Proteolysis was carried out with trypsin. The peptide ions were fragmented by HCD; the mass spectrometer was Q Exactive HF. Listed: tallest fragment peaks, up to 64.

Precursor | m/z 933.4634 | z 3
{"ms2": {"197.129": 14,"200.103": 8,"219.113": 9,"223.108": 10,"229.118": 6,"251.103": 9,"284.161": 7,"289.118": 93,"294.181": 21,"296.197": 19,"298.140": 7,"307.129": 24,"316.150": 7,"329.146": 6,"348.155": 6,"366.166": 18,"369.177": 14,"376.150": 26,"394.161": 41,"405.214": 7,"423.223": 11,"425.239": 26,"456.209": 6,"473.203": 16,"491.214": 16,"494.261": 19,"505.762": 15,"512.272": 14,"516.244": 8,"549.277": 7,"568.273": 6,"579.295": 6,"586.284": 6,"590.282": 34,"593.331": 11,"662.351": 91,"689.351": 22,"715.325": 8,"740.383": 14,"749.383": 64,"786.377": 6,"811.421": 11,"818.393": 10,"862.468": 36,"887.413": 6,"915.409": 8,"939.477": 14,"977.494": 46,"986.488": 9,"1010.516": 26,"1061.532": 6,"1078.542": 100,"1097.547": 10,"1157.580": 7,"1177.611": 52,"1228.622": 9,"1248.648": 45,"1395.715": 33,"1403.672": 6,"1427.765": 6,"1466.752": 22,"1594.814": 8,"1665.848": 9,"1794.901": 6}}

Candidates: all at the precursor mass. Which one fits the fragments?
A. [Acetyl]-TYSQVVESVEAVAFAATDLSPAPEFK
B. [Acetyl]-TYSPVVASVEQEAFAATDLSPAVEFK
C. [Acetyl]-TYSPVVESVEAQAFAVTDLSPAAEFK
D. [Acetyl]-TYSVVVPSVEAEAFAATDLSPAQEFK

Select C ([Acetyl]-TYSPVVESVEAQAFAVTDLSPAAEFK).

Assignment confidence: 99%
Labelled peaks: y2+ at 294.181 | y3+ at 423.223 | y4+ at 494.261 | y6+ at 662.351 | y7+ at 749.383 | y8+ at 862.468 | y9+ at 977.494 | y10+ at 1078.542 | y11+ at 1177.611 | y12+ at 1248.648 | y13+ at 1395.715 | y14+ at 1466.752 | y15+ at 1594.814 | y16+ at 1665.848 | y17+ at 1794.901 | b2+ at 307.129 | b3+ at 394.161 | b4+ at 491.214 | b5+ at 590.282 | b6+ at 689.351 | b7+ at 818.393 | b13+ at 1403.672 | y3-H2O+ at 405.214 | b2-H2O+ at 289.118 | b3-H2O+ at 376.150 | b4-H2O+ at 473.203 | b8-H2O+ at 887.413 | b9-H2O+ at 986.488 | a3+ at 366.166 | internal PV at 197.129 | internal AQ at 200.103 | internal AF at 219.113 | internal YS-CO at 223.108 | internal VE at 229.118 | internal YS at 251.103 | internal SPV at 284.161 | internal PVV at 296.197 | internal VES-H2O at 298.140 | internal VES at 316.150 | internal EAQ at 329.146 | internal YSP at 348.155 | internal PAAE at 369.177 | internal PVVE at 425.239 | internal PVVES at 512.272 | internal PAAEF at 516.244